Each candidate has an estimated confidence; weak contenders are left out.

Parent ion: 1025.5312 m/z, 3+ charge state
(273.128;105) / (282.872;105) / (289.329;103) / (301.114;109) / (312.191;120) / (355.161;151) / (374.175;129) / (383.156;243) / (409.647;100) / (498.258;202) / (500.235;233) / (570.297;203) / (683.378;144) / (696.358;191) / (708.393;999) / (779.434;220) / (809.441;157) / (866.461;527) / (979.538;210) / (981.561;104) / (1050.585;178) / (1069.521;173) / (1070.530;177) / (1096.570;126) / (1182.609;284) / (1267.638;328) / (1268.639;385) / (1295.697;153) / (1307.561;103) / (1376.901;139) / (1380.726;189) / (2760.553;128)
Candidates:
1. EN[Deamidated]GVVPVIMEILGQDVLGC[Carbamidomethyl]ALSAPLTSYK: moderate, 80%
Neutral mass: 3073.572 Da
Fragment annotation:
- y4, 498.258
- y6, 708.393
- y7, 779.434
- y8, 866.461
- y9, 979.538
- y10, 1050.585
- y12, 1267.638
- y13, 1380.726
- b5, 500.235
- b7, 696.358
- b8, 809.441
- b10, 1069.521
- b11, 1182.609
- b12, 1295.697
- b4-18, 383.156
- internal-GQD, 301.114
- internal-PLT, 312.191
- internal-IME, 374.175
- internal-PVIME, 570.297
- internal-PVIMEI, 683.378
- b10 M+1, 1070.530
- y12 M+1, 1268.639

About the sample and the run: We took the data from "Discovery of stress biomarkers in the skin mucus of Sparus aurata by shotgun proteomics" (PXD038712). Material from Sparus aurata was analysed. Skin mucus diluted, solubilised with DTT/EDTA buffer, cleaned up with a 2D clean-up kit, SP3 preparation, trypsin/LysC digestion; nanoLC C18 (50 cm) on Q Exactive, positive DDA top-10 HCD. The peptides result from digestion with trypsin. Spectra from Q Exactive.